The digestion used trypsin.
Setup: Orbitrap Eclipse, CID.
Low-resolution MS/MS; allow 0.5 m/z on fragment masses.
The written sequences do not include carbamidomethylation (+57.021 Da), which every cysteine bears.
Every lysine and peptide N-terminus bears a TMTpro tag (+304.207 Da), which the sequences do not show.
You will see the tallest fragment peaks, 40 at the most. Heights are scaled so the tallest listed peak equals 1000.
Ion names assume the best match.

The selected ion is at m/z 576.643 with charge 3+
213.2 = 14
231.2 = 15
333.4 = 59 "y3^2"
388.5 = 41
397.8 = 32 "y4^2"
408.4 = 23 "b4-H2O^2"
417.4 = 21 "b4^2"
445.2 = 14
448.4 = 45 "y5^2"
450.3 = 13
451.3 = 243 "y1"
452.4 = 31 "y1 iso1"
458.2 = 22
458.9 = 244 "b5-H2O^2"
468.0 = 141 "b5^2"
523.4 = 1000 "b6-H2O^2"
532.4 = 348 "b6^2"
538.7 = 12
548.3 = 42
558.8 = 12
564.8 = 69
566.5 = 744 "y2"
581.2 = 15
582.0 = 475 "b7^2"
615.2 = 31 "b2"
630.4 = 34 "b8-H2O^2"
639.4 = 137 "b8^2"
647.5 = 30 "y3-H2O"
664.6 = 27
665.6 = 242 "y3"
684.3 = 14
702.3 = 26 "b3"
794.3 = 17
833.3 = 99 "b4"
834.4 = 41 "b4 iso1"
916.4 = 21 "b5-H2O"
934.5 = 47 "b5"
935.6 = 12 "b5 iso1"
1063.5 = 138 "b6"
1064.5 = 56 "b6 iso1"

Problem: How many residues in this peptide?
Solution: The peptide has 9 residues.

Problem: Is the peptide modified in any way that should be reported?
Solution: No reportable modification.

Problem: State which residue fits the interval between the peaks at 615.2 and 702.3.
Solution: Between the peaks lies a gap of 87.1, matching serine (S), for which the residue mass is 87.0.

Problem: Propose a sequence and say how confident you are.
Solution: YFSMTEVDK (99%)

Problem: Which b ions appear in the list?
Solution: b2, b3, b4, b5, b6, b7 and b8.

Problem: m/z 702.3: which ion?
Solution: The peak at m/z 702.3 is the ion b3, which here means the first 3 residues (YFS), charge 1+.

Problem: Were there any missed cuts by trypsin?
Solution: None present.